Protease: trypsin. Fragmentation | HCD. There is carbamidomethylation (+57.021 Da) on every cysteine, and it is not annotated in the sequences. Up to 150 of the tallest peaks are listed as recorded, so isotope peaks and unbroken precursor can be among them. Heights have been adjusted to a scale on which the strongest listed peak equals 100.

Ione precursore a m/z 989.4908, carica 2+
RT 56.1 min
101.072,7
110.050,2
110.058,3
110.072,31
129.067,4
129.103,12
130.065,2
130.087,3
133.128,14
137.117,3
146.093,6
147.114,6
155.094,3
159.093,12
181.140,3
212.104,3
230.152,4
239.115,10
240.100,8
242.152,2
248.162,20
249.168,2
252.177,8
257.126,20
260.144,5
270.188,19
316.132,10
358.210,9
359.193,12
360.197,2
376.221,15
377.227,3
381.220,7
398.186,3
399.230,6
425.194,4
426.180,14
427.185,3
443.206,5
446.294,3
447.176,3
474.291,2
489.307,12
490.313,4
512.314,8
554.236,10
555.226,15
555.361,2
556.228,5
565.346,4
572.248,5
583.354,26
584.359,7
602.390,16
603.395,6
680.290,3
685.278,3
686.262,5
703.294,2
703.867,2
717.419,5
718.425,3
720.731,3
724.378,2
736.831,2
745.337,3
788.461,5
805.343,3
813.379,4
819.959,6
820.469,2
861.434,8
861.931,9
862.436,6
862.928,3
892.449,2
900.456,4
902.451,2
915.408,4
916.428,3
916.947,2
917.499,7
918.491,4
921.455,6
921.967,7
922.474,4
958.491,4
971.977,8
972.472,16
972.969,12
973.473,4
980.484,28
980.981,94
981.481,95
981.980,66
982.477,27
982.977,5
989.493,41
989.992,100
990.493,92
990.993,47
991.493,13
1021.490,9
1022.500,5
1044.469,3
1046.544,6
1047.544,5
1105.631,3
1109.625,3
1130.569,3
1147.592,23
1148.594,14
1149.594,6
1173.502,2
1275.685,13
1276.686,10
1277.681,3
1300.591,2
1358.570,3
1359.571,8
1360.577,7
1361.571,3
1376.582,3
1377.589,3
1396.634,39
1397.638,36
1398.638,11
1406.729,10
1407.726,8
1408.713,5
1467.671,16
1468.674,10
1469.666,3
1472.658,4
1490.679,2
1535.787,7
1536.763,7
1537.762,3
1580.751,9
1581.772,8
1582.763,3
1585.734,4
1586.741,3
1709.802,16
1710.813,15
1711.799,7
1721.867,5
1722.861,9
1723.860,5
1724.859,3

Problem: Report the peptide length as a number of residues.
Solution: Number of residues: 16.

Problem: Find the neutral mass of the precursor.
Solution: 1976.967 Da = 2 × (m/z − 1.00728).

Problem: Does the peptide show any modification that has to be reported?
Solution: No modification to report.

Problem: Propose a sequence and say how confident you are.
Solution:
* QQWEMKTEEADLLQTK (0.99)

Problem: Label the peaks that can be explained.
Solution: 101.072 [a1]; 129.103 [y1-H2O]; 130.087 [y1-NH3]; 147.114 [y1]; 159.093 [immonium W]; 230.152 [y2-H2O]; 239.115 [b2-H2O]; 240.100 [b2-NH3]; 242.152 [internal LQ]; 248.162 [y2]; 257.126 [b2]; 260.144 [internal MK]; 316.132 [internal WE]; 358.210 [y3-H2O]; 359.193 [y3-NH3]; 360.197 [y3-NH3 M+1]; 376.221 [y3]; 377.227 [y3 M+1]; 425.194 [b3-H2O]; 426.180 [b3-NH3]; 427.185 [b3-NH3 M+1]; 443.206 [b3]; 489.307 [y4]; 490.313 [y4 M+1]; 554.236 [b4-H2O]; 555.226 [b4-NH3]; 556.228 [b4-NH3 M+1]; 572.248 [b4]; 602.390 [y5]; 603.395 [y5 M+1]; 680.290 [b11-NH3++]; 685.278 [b5-H2O]; 686.262 [b5-NH3]; 703.294 [b5]; 703.867 [y12++]; 717.419 [y6]; 718.425 [y6 M+1]; 736.831 [b12-NH3++]; 745.337 [b12++]; 788.461 [y7]; 813.379 [b6-H2O]; 861.434 [y14++]; 861.931 [y14++ M+1]; 862.436 [y14++ M+2]; 915.408 [b7-NH3]; 916.428 [b15++]; 916.947 [y15-NH3++]; 917.499 [y8]; 980.484 [p-H2O++]; 980.981 [p-NH3++]; 981.481 [p-NH3++ M+1]; 981.980 [p-NH3++ M+2]; 982.477 [p-NH3++ M+3]; 989.493 [p++]; 1046.544 [y9]; 1047.544 [y9 M+1]; 1130.569 [y10-NH3]; 1147.592 [y10]; 1148.594 [y10 M+1]; 1149.594 [y10 M+2]; 1173.502 [b9-NH3]; 1275.685 [y11]; 1276.686 [y11 M+1]; 1277.681 [y11 M+2]; 1358.570 [b11-H2O]; 1359.571 [b11-NH3]; 1360.577 [b11-NH3 M+1]; 1361.571 [b11-NH3 M+2]; 1376.582 [b11]; 1377.589 [b11 M+1]; 1406.729 [y12]; 1407.726 [y12 M+1]; 1472.658 [b12-NH3]; 1585.734 [b13-NH3]; 1586.741 [b13-NH3 M+1]; 1721.867 [y14]; 1722.861 [y14 M+1]; 1723.860 [y14 M+2]; 1724.859 [y14 M+3]